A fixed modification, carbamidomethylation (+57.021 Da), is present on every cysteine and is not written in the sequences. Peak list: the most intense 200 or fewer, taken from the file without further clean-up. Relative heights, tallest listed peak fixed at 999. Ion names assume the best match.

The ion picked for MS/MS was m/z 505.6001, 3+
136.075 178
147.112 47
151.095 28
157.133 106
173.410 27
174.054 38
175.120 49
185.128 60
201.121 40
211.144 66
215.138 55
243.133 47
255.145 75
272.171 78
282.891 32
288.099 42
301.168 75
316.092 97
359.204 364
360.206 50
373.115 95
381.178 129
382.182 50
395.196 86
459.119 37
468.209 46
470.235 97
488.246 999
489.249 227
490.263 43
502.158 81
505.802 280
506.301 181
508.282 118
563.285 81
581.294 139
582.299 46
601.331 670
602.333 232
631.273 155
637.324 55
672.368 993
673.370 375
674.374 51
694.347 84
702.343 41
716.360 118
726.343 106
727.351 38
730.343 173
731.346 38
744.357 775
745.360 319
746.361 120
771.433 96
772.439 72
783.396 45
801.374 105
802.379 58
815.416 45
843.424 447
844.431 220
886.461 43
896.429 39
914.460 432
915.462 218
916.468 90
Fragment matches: 175.120 is y1 | 272.171 is y2 | 359.204 is y3 | 488.246 is y4 | 601.331 is y5 | 301.168 is y5(2+) | 672.368 is y6 | 771.433 is y7 | 211.144 is b2 | 581.294 is b6 | 744.357 is b7 | 843.424 is b8 | 914.460 is b9 | 255.145 is y2-NH3 | 470.235 is y4-H2O | 563.285 is b6-H2O | 726.343 is b7-H2O | 716.360 is a7 | 886.461 is a9 | 157.133 is int(AI-CO) | 185.128 is int(AI) | 215.138 is int(IE-CO) | 243.133 is int(IE) | 381.178 is int(PPGE) | 468.209 is int(PPGES) | 631.273 is int(PPGESY) | 136.075 is Imm-Y | 360.206 is y3+i | 382.182 is int(PPGE)+i | 489.249 is y4+i | 582.299 is b6+i | 602.333 is y5+i | 673.370 is y6+i | 674.374 is y6+2i | 727.351 is b7-H2O+i | 745.360 is b7+i | 746.361 is b7+2i | 772.439 is y7+i | 844.431 is b8+i | 915.462 is b9+i | 916.468 is b9+2i
Sequence: IPPGESYVAIESPR
Chance of being right: 98%
Alternative assignments: none
Intensity explained: 81% | Cleavages seen: 9 of 13 | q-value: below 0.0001 | Protein: NADH-quinone oxidoreductase subunit D (nqo4, A0A0D8FXH2) | Observed mass: 1513.778 Da

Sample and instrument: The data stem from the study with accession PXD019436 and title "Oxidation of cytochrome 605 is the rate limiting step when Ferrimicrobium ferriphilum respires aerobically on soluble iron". Biological source: Ferrimicrobium acidiphilum DSM 19497. Recorded for this sample: strain: DSM 19497; material: cells. The proteins underwent trypsin digestion. Instrument = Orbitrap Fusion; fragmentation = HCD.